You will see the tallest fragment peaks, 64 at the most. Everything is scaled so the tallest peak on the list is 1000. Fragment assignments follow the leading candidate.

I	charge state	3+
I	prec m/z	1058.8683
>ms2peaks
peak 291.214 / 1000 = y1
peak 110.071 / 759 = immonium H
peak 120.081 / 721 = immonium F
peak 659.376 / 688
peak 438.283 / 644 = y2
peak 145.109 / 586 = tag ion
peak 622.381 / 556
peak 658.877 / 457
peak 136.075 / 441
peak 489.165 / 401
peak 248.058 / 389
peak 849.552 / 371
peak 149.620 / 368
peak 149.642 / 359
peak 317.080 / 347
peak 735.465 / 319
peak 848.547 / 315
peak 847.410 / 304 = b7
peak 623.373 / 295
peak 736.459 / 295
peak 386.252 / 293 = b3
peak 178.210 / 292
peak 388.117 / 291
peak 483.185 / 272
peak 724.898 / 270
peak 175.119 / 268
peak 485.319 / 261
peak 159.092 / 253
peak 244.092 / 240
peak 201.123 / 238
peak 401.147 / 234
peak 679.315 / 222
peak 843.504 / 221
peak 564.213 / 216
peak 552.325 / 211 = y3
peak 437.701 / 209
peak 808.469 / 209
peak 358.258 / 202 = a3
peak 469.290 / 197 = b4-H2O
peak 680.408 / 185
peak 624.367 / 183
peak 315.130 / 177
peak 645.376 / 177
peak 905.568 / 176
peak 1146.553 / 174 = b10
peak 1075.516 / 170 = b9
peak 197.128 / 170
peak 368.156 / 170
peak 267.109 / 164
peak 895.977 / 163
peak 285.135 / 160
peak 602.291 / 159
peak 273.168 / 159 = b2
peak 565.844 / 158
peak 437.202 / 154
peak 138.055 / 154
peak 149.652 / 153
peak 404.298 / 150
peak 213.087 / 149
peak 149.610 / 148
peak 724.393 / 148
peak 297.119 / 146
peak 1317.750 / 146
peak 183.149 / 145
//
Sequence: (itraq4)-AGLTMNDIDAFEFHEAFSGQILANFK(itraq4) - 0.90
Precursor mass error: +3.0 ppm | Cleavages seen: 8 of 25 | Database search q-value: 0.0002 | From protein: Trifunctional enzyme subunit beta, mitochondrial (Hadhb, Q99JY0) | Taxon: Mus musculus

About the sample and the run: The material is from Mus musculus. Sample details: material: sperm; itraq mix: Cmtm4 knockout and wild type. Digestion enzyme: trypsin. For these measurements the instrument was Q Exactive.